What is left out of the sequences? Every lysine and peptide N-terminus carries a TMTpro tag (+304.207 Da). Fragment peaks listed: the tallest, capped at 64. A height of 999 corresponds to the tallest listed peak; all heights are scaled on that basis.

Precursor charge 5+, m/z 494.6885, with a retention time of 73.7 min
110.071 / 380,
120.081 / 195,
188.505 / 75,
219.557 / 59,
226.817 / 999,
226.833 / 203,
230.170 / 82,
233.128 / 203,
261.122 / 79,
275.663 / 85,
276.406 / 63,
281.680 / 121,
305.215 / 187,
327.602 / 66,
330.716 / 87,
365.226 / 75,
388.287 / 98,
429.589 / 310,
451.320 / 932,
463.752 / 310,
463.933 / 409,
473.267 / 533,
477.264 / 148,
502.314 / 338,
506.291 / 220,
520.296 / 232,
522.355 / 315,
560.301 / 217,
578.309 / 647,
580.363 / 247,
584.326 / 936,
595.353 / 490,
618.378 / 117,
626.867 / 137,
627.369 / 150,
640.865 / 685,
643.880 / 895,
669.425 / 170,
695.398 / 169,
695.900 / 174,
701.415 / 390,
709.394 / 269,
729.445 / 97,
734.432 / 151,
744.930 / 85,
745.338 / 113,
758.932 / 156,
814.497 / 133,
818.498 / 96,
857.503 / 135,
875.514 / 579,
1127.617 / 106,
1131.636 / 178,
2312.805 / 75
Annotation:
y1	451.320
y2	580.363
y7++	595.353
b6++	463.752
b7++	520.296
b8++	584.326
b9++	640.865
b10++	709.394
b10+++	473.267
b11++	758.932
b11+++	506.291
y2-H2O++	281.680
Imm-H	110.071
tag ion	305.215
ID: IGQAHDIQIHVPYLEK - 0.99
PTMs: only the fixed ones; Monoisotopic mass: 2468.4037 Da; Mass error: +1.0 ppm; Matched intensity: 40%; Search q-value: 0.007; Residues the ladder does not order: I1-D6, P12-L14

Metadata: Enzyme used for proteolysis: trypsin. Mass spectrometer: Orbitrap Fusion Lumos.